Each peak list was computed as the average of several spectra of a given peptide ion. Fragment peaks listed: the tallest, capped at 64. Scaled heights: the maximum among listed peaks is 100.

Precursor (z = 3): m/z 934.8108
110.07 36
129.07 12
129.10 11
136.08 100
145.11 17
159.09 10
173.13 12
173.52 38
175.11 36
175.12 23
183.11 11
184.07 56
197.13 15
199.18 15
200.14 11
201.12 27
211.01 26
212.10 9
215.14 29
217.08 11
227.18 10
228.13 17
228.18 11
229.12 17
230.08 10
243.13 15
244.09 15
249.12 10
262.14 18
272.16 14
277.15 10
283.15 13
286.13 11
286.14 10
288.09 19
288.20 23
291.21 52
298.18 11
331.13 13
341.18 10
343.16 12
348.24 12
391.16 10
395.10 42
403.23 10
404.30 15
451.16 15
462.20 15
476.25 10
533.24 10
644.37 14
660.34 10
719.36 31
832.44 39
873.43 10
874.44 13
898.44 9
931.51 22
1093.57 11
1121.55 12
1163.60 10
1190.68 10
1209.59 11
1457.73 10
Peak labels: 175.12: y(1) +R | 288.20: y(2) +L | 403.23: y(3) +D | 644.37: y(5) +LQ | 1121.55: y(9) | 719.36: b(6) | 832.44: b(7) +L | 931.51: b(8) +V | 1163.60: b(10)-H2O | 343.16: internal NDL | 136.08: imm Y | 145.11: tag ion
ID: (itraq4)-NGQGFALVYSITAQSTFNDLQDLR
P(correct): 0.90
Lower-ranked matches: -
Modifications: an iTRAQ 4-plex tag on the N-terminus | Share of listed intensity explained: 27% | Stretches of unproven order: N1-A6, Y9-S15, T16-D19, L20-Q21

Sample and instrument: Taxonomy: Plasmodium falciparum. The data were collected using HCD fragmentation.